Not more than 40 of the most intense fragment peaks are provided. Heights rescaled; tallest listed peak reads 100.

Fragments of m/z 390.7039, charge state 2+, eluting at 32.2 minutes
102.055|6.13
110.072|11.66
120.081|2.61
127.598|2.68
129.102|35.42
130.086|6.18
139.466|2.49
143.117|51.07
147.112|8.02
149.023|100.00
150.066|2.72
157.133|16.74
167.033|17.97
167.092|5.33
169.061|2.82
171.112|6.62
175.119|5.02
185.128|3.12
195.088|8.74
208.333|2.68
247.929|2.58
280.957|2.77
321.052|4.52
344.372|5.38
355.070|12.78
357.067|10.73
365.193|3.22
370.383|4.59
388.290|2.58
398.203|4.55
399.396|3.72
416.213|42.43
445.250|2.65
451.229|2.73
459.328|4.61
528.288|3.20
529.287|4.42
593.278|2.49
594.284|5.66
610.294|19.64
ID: unknown
Neutral mass: 779.393 Da

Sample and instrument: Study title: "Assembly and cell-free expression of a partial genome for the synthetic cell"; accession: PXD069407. Sample details: material: cell-free expression reaction (PURE system); time: 16 h at 37 °C; extract: tryptic digest. Enzymatic digestion was performed using trypsin. Which instrument? Q Exactive.